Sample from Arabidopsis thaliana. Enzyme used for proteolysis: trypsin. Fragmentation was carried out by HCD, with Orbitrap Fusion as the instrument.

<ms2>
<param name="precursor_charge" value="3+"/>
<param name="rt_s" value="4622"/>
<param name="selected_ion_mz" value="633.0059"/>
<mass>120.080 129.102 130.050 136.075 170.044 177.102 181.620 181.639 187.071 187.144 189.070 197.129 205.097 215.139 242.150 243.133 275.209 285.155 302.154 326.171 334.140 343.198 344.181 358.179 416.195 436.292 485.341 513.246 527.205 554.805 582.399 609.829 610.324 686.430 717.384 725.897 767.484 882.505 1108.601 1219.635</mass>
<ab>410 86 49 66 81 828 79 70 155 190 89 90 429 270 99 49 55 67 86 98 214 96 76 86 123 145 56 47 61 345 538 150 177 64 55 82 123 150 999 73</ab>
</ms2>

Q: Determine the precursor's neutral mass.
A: The m/z less the proton mass (1.00728), all multiplied by 3, is 1895.996 Da.

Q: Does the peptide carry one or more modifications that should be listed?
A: Negative.

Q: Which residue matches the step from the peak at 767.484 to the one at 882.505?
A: Observed 115.021, residue mass 115.027, matched to aspartate (D).

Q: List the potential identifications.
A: GFEITLQPEDGQPPLKK
Estimated probability: 0.99

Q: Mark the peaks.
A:
mz,ion
1108.60,y10+
177.10,a2+
582.40,y5+
205.10,b2+
120.08,imm(F)
554.81,y10++
215.14,int(IT)
334.14,b3+
187.14,int(IT-CO)
610.32,y11-NH3++
609.83,y11-H2O++
882.51,y8+
436.29,int(PPLK)
767.48,y7+
242.15,int(LQ)
326.17,int(EIT-H2O)
343.20,int(TLQ)
197.13,int(IT-H2O)
129.10,y1-H2O+
725.90,y13++
344.18,int(EIT)
1219.64,y11-NH3+
485.34,y4+
717.38,y13-NH3++
275.21,y2+
243.13,int(EI)

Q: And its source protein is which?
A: Paired amphipathic helix protein Sin3-like 3 (SNL3, O48686), residues 78 to 94; number of other genes with the same peptide: 4.

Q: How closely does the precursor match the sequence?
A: Calculated m/z: 633.0070; error: -1.8 ppm.

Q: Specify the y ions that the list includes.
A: y2, y4, y5, y7, y8, y10 and y13.